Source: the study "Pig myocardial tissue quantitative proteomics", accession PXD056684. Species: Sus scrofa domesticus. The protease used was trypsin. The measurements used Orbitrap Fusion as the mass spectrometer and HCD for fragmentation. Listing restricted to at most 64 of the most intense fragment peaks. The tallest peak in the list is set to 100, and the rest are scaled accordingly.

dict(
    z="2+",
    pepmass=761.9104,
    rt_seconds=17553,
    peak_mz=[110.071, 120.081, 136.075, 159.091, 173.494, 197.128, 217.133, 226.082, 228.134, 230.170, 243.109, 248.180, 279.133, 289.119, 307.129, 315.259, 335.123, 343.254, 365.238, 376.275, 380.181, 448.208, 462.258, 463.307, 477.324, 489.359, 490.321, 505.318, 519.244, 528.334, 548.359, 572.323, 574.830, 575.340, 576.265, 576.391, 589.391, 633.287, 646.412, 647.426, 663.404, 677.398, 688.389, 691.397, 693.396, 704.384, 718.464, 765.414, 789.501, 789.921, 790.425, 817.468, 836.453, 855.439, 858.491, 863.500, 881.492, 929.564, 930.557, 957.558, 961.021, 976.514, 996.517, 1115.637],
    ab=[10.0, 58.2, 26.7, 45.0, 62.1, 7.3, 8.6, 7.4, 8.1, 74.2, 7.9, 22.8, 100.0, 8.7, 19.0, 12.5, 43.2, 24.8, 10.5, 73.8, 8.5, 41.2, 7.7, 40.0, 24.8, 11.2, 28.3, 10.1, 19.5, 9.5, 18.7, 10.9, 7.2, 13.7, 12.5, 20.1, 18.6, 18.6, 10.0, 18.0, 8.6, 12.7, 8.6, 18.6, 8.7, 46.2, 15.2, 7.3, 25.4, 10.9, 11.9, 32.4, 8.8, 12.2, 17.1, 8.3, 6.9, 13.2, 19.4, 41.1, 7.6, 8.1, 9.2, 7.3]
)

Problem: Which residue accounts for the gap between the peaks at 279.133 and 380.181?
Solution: A gap of 101.048 fits threonine (T), residue mass 101.048.

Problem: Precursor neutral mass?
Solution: Neutral mass = 2 × (m/z − 1.00728) = 1521.806 Da.

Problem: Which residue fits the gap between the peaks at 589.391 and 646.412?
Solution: Difference 57.021, in line with glycine (G) (residue mass 57.021).

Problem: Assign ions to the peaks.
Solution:
imm(F)	120.081
imm(Y)	136.075
imm(W)	159.091
whole tag	230.170
y2	279.133
a1	315.259
b1	343.254
y3	380.181
b2	490.321
b3	589.391
b4	646.412
b6	858.491
a7	929.564
b7	957.558

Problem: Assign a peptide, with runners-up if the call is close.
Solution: [TMT6plex]-LFVGDPVWTPY [99%]